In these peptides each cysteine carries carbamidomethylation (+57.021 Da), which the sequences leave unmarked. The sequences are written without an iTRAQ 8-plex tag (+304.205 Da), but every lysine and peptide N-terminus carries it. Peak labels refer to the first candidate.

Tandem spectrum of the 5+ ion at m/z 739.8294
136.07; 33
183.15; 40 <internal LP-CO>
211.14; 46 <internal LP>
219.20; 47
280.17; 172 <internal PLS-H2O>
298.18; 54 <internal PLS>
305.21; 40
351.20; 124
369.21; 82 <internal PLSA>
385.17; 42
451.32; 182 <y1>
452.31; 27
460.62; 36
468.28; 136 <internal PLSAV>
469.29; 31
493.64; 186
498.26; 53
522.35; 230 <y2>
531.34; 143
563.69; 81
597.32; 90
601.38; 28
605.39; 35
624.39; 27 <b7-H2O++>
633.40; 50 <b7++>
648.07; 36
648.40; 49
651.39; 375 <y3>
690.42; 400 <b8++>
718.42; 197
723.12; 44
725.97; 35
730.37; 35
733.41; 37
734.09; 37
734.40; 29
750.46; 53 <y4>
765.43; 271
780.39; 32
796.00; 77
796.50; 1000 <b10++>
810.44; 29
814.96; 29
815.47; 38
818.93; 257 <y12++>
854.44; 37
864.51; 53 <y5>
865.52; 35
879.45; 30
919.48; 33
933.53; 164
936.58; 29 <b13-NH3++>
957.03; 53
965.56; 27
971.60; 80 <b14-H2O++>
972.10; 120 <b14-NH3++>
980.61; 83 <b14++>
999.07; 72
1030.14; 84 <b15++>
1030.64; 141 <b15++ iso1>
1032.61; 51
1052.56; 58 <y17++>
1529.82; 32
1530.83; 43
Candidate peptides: {"KASLTVGNVLPLSAVP[Oxidation]EGTIVCNVEAK": "35%"}
Precursor neutral mass: 3694.111 Da

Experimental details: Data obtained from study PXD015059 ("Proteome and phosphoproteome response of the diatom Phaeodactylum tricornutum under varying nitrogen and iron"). Derived from Phaeodactylum tricornutum. Experimental condition: material: cells. Enzyme used for proteolysis: trypsin. Acquisition instrument: LTQ Orbitrap Velos.